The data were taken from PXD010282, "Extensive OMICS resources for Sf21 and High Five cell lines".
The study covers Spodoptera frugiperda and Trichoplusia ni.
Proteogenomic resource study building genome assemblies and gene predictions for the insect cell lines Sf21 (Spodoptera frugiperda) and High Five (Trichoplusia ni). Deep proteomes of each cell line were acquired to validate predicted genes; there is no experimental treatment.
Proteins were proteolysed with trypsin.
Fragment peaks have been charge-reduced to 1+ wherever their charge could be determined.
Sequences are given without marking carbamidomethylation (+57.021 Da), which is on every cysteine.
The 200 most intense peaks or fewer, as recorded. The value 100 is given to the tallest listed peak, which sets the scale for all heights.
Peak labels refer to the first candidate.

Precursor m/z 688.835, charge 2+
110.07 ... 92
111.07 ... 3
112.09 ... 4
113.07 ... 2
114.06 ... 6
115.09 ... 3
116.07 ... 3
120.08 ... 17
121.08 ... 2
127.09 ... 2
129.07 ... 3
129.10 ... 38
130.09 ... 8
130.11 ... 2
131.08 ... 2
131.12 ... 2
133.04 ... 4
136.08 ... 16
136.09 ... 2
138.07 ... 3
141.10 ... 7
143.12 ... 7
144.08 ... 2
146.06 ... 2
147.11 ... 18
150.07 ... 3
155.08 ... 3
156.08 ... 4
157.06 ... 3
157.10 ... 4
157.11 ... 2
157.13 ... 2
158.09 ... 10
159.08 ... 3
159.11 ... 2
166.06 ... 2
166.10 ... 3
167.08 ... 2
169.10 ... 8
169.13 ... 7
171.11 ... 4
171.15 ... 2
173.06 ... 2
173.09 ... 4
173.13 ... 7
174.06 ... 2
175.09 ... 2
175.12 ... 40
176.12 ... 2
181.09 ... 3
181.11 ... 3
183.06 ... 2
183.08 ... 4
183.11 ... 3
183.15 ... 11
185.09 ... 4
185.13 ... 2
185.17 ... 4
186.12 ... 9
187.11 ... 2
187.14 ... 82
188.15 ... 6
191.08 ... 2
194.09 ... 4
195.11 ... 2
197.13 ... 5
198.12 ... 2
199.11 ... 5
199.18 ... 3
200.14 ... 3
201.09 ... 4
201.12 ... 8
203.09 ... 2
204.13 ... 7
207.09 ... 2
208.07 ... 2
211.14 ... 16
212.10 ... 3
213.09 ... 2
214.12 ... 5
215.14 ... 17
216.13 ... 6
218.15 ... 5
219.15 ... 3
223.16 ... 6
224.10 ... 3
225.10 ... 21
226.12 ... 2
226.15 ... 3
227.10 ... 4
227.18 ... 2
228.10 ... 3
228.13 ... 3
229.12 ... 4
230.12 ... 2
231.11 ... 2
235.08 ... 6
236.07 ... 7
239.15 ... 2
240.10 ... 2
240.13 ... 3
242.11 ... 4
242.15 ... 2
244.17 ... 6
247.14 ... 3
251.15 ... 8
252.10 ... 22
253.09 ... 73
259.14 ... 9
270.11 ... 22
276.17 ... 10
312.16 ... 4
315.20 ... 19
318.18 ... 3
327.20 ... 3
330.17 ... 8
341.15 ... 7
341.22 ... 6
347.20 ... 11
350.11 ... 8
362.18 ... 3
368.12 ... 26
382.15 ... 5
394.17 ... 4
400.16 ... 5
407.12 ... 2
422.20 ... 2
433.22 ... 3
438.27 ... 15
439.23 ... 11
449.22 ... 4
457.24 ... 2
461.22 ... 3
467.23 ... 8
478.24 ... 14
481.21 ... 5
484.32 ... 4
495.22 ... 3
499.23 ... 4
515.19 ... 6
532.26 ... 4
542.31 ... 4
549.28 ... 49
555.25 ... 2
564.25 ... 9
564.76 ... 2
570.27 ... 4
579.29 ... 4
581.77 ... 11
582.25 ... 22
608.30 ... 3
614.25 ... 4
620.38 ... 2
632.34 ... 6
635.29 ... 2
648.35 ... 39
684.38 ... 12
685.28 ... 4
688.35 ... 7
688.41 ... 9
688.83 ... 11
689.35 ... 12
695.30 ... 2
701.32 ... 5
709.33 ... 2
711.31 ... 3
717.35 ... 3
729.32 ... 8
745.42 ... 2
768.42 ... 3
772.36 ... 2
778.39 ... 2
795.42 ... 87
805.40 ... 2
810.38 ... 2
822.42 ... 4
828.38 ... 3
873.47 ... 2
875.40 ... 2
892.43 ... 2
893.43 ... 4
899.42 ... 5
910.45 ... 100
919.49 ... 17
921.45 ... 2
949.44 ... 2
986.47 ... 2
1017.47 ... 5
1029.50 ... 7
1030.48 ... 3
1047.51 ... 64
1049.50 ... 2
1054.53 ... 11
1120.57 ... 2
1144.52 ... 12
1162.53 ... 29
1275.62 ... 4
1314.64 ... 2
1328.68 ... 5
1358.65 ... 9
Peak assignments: 175.12 -> y1, 276.17 -> y2, 347.20 -> y3, 478.24 -> y4, 549.28 -> y5, 648.35 -> y6, 795.42 -> y7, 910.45 -> y8, 1047.51 -> y9, 1162.53 -> y10, 581.77 -> y10²⁺, 1275.62 -> y11, 215.14 -> b2, 467.23 -> b4, 582.25 -> b5, 729.32 -> b6, 828.38 -> b7, 899.42 -> b8, 1030.48 -> b9, 157.11 -> y1-H2O, 158.09 -> y1-NH3, 259.14 -> y2-NH3, 330.17 -> y3-NH3, 461.22 -> y4-NH3, 532.26 -> y5-NH3, 778.39 -> y7-NH3, 892.43 -> y8-H2O, 893.43 -> y8-NH3, 1029.50 -> y9-H2O, 1144.52 -> y10-H2O, 197.13 -> b2-H2O, 312.16 -> b3-H2O, 449.22 -> b4-H2O, 564.25 -> b5-H2O, 711.31 -> b6-H2O, 810.38 -> b7-H2O, 187.14 -> a2, 439.23 -> a4, 688.83 -> precursor²⁺, 143.12 -> int(VA-CO), 155.08 -> int(AT-H2O), 171.11 -> int(VA), 173.09 -> int(AT), 201.12 -> int(LD-CO), 203.09 -> int(AM), 219.15 -> int(FV-CO), 225.10 -> int(DH-CO), 229.12 -> int(LD), 247.14 -> int(FV), 253.09 -> int(DH), 318.18 -> int(FVA), 368.12 -> int(DHD), 400.16 -> int(HDF), 499.23 -> int(HDFV), 515.19 -> int(DHDF), 110.07 -> imm. H, 112.09 -> imm. R-NH3, 120.08 -> imm. F, 111.07 -> imm. H+i, 121.08 -> imm. F+i, 176.12 -> y1+i, 188.15 -> a2+i
Suggested sequence: TLDHDFVAMATR
Probability: 99%
Close rivals: none
Modifications: none; Calculated mass: 1375.6554 Da; Bond coverage: 11 of 11; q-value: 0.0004